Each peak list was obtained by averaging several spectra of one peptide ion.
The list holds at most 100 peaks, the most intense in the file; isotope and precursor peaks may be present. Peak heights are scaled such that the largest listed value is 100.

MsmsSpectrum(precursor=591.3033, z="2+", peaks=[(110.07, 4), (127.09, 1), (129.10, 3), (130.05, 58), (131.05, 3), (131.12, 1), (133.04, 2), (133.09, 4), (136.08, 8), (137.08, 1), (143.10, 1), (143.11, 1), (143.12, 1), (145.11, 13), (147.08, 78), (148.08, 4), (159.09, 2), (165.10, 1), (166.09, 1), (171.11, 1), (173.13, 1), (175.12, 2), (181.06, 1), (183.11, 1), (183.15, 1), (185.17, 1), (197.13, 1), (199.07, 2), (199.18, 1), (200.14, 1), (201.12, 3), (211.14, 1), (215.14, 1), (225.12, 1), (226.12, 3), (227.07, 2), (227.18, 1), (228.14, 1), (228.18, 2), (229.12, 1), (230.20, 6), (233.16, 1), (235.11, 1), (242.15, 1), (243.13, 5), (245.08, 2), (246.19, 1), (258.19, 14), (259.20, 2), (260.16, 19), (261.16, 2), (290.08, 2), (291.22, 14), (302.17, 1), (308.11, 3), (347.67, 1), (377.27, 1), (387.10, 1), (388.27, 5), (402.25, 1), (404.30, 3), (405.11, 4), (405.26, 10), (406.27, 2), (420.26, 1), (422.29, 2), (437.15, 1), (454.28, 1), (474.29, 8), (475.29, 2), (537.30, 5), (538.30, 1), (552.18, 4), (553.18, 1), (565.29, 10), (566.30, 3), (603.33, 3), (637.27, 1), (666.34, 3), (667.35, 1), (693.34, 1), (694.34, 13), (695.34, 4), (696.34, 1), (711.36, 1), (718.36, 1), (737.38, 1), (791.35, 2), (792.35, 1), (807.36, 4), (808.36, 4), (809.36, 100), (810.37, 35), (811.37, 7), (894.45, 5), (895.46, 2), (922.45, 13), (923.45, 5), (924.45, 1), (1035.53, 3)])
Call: [+144.1021]-LFC[+57.0215]EDILQ
Match confidence: 0.99
Modifications: an iTRAQ 4-plex tag on the N-terminus and carbamidomethylation on C3 | Backbone bonds with an ion: 7 of 7 | Order not fixed by the main ion series: none
Identified fragments: y1-NH3+ (130.05), y1-NH3+ isotope (131.05), immonium C(cam) (133.04), cleaved tag (145.11), y1+ (147.08), y1+ isotope (148.08), IL-CO internal (199.18), DI-CO internal (201.12), ED-H2O internal (227.07), IL internal (227.18), DI internal (229.12), a1+ (230.20), y2-H2O+ (242.15), y2-NH3+ (243.13), ED internal (245.08), b1+ (258.19), b1+ isotope (259.20), y2+ (260.16), y2+ isotope (261.16), C[+57.0215]E internal (290.08), FC[+57.0215] internal (308.11), a2+ (377.27), C[+57.0215]ED-H2O internal (387.10), C[+57.0215]ED internal (405.11), b2+ (405.26), b2+ isotope (406.27), FC[+57.0215]E internal (437.15), a3+ (537.30), a3+ isotope (538.30), FC[+57.0215]ED internal (552.18), FC[+57.0215]ED internal isotope (553.18), b3+ (565.29), b3+ isotope (566.30), a4+ (666.34), a4+ isotope (667.35), b4+ (694.34), b4+ isotope (695.34), b4+ 2nd isotope (696.34), b5-H2O+ (791.35), b5-H2O+ isotope (792.35), b5+ (809.36), b5+ isotope (810.37), b5+ 2nd isotope (811.37), a6+ (894.45), a6+ isotope (895.46), b6+ (922.45), b6+ isotope (923.45), b6+ 2nd isotope (924.45), b7+ (1035.53)

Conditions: Source species: Plasmodium falciparum. Fragmented by HCD.